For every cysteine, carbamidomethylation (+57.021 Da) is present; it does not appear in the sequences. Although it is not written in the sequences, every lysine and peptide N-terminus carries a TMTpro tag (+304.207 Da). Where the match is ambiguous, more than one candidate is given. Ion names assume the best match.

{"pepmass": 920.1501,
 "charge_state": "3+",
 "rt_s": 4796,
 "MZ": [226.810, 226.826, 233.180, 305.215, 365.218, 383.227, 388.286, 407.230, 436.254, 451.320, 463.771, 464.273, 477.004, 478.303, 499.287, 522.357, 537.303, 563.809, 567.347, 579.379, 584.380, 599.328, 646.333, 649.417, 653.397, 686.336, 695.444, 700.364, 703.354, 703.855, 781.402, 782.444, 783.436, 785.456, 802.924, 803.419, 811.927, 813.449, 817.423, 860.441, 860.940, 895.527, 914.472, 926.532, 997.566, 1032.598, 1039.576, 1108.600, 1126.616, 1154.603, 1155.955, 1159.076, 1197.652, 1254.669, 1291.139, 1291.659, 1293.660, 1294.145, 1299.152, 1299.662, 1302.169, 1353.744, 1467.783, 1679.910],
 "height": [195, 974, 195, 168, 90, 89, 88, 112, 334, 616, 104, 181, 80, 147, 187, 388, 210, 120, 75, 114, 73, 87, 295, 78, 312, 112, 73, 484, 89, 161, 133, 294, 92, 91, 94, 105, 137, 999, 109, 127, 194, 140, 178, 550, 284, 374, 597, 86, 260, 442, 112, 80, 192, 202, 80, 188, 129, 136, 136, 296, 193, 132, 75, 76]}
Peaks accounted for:
y1 +K: 451.320
y2 +A: 522.357
y3 +M: 653.397
y4 +E: 782.444
y5 +L: 895.527
y7 +GS: 1039.576
y8 +N(+0.98): 1154.603
y9 +H: 1291.659
y9^2: 646.333
y10^2 +N: 703.354
y12^2 +GV: 781.402
b1 +M: 436.254
b2 +T: 537.303
b3 +Y: 700.364
b4 +I: 813.449
b5 +I: 926.532
b6 +A: 997.566
b7 +E: 1126.616
b8 +A: 1197.652
b9 +G: 1254.669
b10 +V: 1353.744
b11 +N: 1467.783
b12^2 +H: 802.924
b13^2 +N(+0.98): 860.441
b7-H2O: 1108.600
a4: 785.456
parent-NH3^3: 914.472
whole tag: 305.215
b12^2 M+1: 803.419
b13^2 M+1: 860.940
Leading candidate: MTYIIAEAGVNHN(+0.98)GSLEMAK 0.99
Modified residues: deamidation on N13
Chemical formula: C108[13C]14H198N26[15N]4O37S2
Monoisotopic mass: 2757.4327 Da
Error: -1.5 ppm
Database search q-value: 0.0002
Protein: Putative N-acetylneuraminic acid synthetase (neuB, Q6MMF1)
Measured neutral mass: 2757.428 Da
Stretches of unproven order: G14-S15

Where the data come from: Enzyme used for proteolysis: trypsin. Instrument: Orbitrap Fusion Lumos.